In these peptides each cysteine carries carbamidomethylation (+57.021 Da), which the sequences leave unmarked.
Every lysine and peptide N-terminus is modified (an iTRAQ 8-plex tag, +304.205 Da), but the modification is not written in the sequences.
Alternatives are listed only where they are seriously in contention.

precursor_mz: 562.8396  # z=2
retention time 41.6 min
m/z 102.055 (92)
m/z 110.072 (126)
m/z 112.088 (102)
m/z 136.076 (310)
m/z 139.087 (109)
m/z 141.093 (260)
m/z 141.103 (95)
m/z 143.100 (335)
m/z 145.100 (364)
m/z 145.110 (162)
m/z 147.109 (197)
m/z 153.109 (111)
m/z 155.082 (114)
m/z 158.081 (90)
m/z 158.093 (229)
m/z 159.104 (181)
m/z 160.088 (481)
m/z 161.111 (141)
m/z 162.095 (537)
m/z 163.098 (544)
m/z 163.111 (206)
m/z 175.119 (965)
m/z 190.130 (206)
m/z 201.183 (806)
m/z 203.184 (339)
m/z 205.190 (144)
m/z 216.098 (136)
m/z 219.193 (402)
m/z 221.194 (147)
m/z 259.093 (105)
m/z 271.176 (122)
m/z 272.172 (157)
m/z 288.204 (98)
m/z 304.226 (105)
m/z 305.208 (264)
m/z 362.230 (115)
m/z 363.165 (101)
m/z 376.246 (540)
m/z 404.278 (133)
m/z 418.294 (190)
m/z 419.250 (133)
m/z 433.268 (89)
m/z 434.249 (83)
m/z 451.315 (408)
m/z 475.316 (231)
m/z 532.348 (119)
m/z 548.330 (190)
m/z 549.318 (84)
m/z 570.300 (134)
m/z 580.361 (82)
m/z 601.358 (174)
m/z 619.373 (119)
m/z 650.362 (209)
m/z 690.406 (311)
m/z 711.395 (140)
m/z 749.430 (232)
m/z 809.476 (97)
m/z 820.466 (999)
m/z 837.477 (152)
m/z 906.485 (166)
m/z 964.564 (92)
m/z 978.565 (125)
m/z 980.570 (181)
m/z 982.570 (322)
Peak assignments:
175.119	y1 +R
288.204	y2 +I
549.318	y4 +NF
650.362	y5 +T
749.430	y6 +V
376.246	b1 +A
475.316	b2 +V
690.406	b4 +TN
837.477	b5 +F
158.093	y1-NH3
271.176	y2-NH3
820.466	b5-NH3
363.165	internal TNF
112.088	imm. R-NH3
Sequence: AVTNFIR
Confidence: 0.98
PTMs: only the fixed ones
Molecular formula: C44[13C]7H85N14[15N]O13
Calculated monoisotopic mass: 1123.6656 Da
Precursor mass error: -0.9 ppm
Share of listed intensity explained: 30%
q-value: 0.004
From protein: Mast cell carboxypeptidase A (CPA3, P15088)
Location: 285-291
Taxon: Homo sapiens
Neutral mass: 1123.665 Da

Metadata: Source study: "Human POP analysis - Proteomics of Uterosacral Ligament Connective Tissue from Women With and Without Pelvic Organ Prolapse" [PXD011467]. Sample origin: Homo sapiens. Experimental condition: material: uterosacral ligament connective tissue. Enzyme used for proteolysis: trypsin. Acquired on Q Exactive.